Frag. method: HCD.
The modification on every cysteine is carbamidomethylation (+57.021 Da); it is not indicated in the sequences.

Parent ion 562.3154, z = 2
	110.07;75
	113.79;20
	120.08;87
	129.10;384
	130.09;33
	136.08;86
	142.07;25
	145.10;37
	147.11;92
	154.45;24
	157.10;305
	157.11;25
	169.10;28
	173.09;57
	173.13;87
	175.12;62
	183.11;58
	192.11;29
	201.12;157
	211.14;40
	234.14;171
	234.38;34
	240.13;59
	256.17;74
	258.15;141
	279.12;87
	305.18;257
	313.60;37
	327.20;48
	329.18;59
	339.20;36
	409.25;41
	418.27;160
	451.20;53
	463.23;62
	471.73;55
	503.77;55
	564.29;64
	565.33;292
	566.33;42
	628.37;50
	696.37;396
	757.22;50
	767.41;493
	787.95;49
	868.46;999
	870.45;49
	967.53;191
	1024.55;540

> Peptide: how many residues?
Length: 11 residues.

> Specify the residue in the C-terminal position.
K, lysine.

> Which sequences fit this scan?
VGVTAMFIASK
Confidence in the match: confident, 99%

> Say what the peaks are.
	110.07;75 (?)
	113.79;20 (?)
	120.08;87 (imm F)
	129.10;384 (a2)
	130.09;33 (y1-NH3)
	136.08;86 (?)
	142.07;25 (?)
	145.10;37 (TA-CO internal)
	147.11;92 (y1)
	154.45;24 (?)
	157.10;305 (b2)
	157.11;25 (?)
	169.10;28 (?)
	173.09;57 (TA internal)
	173.13;87 (VT-CO internal)
	175.12;62 (?)
	183.11;58 (VT-H2O internal)
	192.11;29 (?)
	201.12;157 (VT internal)
	211.14;40 (?)
	234.14;171 (y2)
	234.38;34 (?)
	240.13;59 (GVT-H2O internal)
	256.17;74 (b3)
	258.15;141 (GVT internal)
	279.12;87 (MF internal)
	305.18;257 (y3)
	313.60;37 (?)
	327.20;48 (?)
	329.18;59 (GVTA internal)
	339.20;36 (b4-H2O)
	409.25;41 (?)
	418.27;160 (y4)
	451.20;53 (TAMF internal)
	463.23;62 (?)
	471.73;55 (?)
	503.77;55 (y10-H2O 2+)
	564.29;64 (?)
	565.33;292 (y5)
	566.33;42 (?)
	628.37;50 (?)
	696.37;396 (y6)
	757.22;50 (?)
	767.41;493 (y7)
	787.95;49 (?)
	868.46;999 (y8)
	870.45;49 (?)
	967.53;191 (y9)
	1024.55;540 (y10)

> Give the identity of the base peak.
At m/z 868.46: y8, corresponding to the last 8 residues (TAMFIASK), charge 1+.

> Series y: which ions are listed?
y1, y2, y3, y4, y5, y6, y7, y8, y9 and y10.